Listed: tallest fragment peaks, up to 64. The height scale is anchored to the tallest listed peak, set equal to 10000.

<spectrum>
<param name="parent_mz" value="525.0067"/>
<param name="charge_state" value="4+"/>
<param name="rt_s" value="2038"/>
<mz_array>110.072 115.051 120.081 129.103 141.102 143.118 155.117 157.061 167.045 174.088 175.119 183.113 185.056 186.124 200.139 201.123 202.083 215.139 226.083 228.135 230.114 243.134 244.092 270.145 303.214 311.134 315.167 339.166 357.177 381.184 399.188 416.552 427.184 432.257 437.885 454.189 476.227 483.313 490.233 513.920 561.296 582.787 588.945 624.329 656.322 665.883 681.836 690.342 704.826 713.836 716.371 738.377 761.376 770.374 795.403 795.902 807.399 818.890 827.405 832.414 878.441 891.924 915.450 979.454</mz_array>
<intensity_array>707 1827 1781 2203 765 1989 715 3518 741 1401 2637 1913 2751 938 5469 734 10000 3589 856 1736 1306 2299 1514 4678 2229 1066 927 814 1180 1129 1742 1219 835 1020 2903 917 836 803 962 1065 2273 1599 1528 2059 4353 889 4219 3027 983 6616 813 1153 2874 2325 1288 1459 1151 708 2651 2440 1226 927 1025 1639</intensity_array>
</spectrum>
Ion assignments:
120.081,imm(F)
174.088,a2
175.119,y1
185.056,b2-NH3
200.139,internal NL-CO
202.083,b2
215.139,internal LE-CO
226.083,internal EN-H2O
228.135,internal NL
243.134,internal LE
244.092,internal EN
303.214,y2
315.167,b3
339.166,internal NLE-H2O
357.177,internal NLE
427.184,b4-NH3
432.257,y3
437.885,y10+++
476.227,y11+++
490.233,y8++
513.920,y12+++
561.296,y4
582.787,y9++
656.322,y10++
681.836,y11-CH4SO++
690.342,y5
704.826,y11-H2O++
713.836,y11++
738.377,y12-CH4SO++
761.376,y6
770.374,y12++
795.403,y13-CH4SO++
795.902,y13-CH4SO++ isotope
818.890,y13-NH3++
827.405,y13++
832.414,y7
891.924,y14++
915.450,y8-CH4SO
979.454,y8
Likeliest peptide: SNLENIDFK(cam)M(ox)AAEEEKR
Confidence in the match: high
Molecular formula: C87H141N25O33S | Monoisotopic mass: 2095.9844 Da | Error: +6.3 ppm | Bonds covered: 15 of 16 | Observed mass: 2095.998 Da | Order not shown by the fragments: S1-N2

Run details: Sample: Homo sapiens. Protein cleavage by trypsin. Peptides were fragmented with HCD and the spectra were recorded on Q Exactive.